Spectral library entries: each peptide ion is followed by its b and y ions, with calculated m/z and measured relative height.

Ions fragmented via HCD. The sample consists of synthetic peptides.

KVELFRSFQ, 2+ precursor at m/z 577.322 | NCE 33
147.076 68 y(1)
228.171 10 b(2)
294.145 13 y(2)
357.213 6 b(3)
430.753 3 b(7)^2+
504.287 6 b(8)^2+
537.278 6 y(4)
684.346 23 y(5)
797.430 27 y(6)
926.473 100 y(7)
1007.567 5 b(8)
1025.542 51 y(8)

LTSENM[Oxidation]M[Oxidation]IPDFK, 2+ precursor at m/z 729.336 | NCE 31
147.113 9 y(1)
215.139 12 b(2)
294.181 44 y(2)
409.208 7 y(3)
506.261 100 y(4)
514.233 5 y(8)^2+
619.345 9 y(5)
622.270 3 y(10)^2+
672.794 1 y(11)^2+
692.292 1 b(6)
766.380 9 y(6)
839.327 4 b(7)
913.416 7 y(7)
952.411 3 b(8)
1027.459 11 y(8)
1156.501 5 y(9)
1243.533 10 y(10)
1344.581 1 y(11)

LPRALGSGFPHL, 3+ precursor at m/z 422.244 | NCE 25
132.102 1 y(1)
183.610 1 y(3)^2+
211.144 1 b(2)
219.645 1 b(4)^2+
257.145 1 y(4)^2+
269.161 4 y(2)
276.187 1 b(5)^2+
285.655 1 y(5)^2+
304.698 1 b(6)^2+
329.171 3 y(6)^2+
348.214 2 b(7)^2+
357.682 1 y(7)^2+
366.214 21 y(3)
376.724 1 b(8)^2+
438.282 5 b(4)
450.259 1 b(9)^2+
498.785 1 b(10)^2+
513.282 3 y(4)
527.793 6 y(10)^2+
551.366 5 b(5)
567.314 15 b(11)^2+
570.303 12 y(5)
576.320 100 y(11)^2+
608.388 7 b(6)
657.336 4 y(6)
695.420 2 b(7)
714.357 8 y(7)
752.441 4 b(8)
898.478 1 y(9)
899.510 1 b(9)

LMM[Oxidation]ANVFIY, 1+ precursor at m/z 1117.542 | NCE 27
245.132 4 b(2)
392.167 28 b(3)
442.234 6 y(3)
463.204 18 b(4)
577.247 32 b(5)
676.316 100 b(6)
823.384 49 b(7)
936.468 26 b(8)

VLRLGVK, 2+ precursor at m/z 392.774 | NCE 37
147.113 52 y(1)
213.160 11 b(2)
246.181 5 y(2)
270.187 7 b(5)^2+
286.698 1 y(5)^2+
303.203 6 y(3)
343.240 4 y(6)^2+
369.261 39 b(3)
416.287 8 y(4)
482.345 7 b(4)
539.366 100 b(5)
572.388 24 y(5)
638.435 18 b(6)
685.472 48 y(6)

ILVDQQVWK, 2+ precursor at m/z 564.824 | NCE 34
147.113 8 y(1)
227.175 62 b(2)
326.244 1 b(3)
333.192 35 y(2)
432.261 15 y(3)
560.319 8 y(4)
688.378 19 y(5)
803.405 56 y(6)
902.473 100 y(7)
1015.557 27 y(8)

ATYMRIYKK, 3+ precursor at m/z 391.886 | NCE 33
147.113 100 y(1)
173.092 33 b(2)
275.208 24 y(2)
354.232 4 y(5)^2+
419.752 29 y(6)^2+
438.271 8 y(3)
501.284 66 y(7)^2+
514.273 1 b(8)^2+
551.355 4 y(4)
551.807 32 y(8)^2+
623.297 2 b(5)
707.456 12 y(5)
838.497 33 y(6)
1001.560 7 y(7)

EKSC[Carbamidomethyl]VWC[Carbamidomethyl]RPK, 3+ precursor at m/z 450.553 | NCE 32
147.113 3 y(1)
200.637 1 y(3)^2+
244.166 12 y(2)
258.145 2 b(2)
280.652 4 y(4)^2+
345.177 2 b(3)
373.692 11 y(5)^2+
400.267 15 y(3)
423.226 5 y(6)^2+
505.208 5 b(4)
546.758 33 y(8)^2+
553.747 1 b(8)^2+
560.297 100 y(4)
602.273 6 b(9)^2+
604.276 3 b(5)
610.805 5 y(9)^2+
746.377 78 y(5)
845.445 16 y(6)
1005.476 2 y(7)
1092.508 2 y(8)